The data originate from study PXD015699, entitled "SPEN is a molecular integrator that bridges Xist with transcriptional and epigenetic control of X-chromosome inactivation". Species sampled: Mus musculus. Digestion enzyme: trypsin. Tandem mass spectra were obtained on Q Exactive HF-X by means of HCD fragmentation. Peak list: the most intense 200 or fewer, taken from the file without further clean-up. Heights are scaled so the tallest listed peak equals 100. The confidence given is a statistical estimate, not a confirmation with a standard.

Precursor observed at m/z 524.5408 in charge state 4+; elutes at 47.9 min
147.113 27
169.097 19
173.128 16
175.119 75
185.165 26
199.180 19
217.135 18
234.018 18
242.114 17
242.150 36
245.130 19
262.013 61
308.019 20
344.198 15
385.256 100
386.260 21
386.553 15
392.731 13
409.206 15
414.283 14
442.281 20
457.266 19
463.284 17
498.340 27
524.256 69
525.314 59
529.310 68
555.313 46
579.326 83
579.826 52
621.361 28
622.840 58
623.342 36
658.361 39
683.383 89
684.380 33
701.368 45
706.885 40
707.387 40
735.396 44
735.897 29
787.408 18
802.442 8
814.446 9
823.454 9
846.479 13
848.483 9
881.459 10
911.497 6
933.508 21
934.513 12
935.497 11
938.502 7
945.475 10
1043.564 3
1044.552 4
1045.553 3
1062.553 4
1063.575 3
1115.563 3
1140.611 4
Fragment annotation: 175.119 is y1; 701.368 is y6; 814.446 is y7; 457.266 is y8++; 579.326 is y10++; 386.553 is y10+++; 622.840 is y11++; 658.361 is y12++; 706.885 is y13++; 735.396 is y14++; 442.281 is b4; 529.310 is b5; 683.383 is b7; 938.502 is b10; 1043.564 is y9-NH3; 1140.611 is y10-NH3; 414.283 is a4; 169.097 is internal-PA; 217.135 is internal-PF-CO; 242.114 is internal-SPG; 245.130 is internal-PF; 344.198 is internal-PFV; 579.826 is y10++ M+1; 623.342 is y11++ M+1; 707.387 is y13++ M+1; 735.897 is y14++ M+1
Match: RVSVSPGPASPFVLPEGSRR
Certainty: 0.99
Not ruled out: -
Mods: none
Mass error: +0.3 ppm
Explained intensity: 52%
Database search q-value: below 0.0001
Organism: Mus musculus
Measured neutral mass: 2094.134 Da
Order not shown by the fragments: R1-V4, P11-F12, P15-R19